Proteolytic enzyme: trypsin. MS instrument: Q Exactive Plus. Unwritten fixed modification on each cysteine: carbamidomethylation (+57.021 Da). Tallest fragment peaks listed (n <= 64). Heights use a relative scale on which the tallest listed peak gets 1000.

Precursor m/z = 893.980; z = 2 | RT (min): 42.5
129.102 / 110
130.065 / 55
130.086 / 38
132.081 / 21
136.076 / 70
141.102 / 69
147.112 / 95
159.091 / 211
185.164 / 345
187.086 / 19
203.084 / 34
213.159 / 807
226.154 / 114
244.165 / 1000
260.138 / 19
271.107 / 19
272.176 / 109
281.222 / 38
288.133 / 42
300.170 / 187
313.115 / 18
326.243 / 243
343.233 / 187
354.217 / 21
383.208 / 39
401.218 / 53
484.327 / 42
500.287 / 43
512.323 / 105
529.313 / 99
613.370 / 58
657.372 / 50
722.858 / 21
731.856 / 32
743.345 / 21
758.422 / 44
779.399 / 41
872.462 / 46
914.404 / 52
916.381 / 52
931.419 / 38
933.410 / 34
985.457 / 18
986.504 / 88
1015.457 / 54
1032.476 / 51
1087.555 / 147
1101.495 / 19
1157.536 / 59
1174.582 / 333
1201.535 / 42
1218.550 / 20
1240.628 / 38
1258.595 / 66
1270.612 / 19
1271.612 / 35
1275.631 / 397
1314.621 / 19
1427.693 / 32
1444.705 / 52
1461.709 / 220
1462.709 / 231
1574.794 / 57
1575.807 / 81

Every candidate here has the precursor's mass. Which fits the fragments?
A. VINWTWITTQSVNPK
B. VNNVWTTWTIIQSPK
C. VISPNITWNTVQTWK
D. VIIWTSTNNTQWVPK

Select D (VIIWTSTNNTQWVPK).

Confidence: 99%
Peak assignments:
129.10  y1-H2O
130.09  y1-NH3
147.11  y1
159.09  immonium W
185.16  a2
213.16  b2
226.15  y2-H2O
244.17  y2
260.14  int(WT-CO)
272.18  int(IW-CO)
288.13  int(WT)
300.17  int(IW)
326.24  b3
343.23  y3
383.21  int(WVP)
401.22  int(IWT)
484.33  a4
512.32  b4
529.31  y4
613.37  b5
657.37  y5
758.42  y6
872.46  y7
986.50  y8
1087.56  y9
1174.58  y10
1240.63  b11-H2O
1258.60  y11-NH3
1275.63  y11
1427.69  b12-NH3
1461.71  y12
1462.71  y12 13C
1574.79  y13
1575.81  y13 13C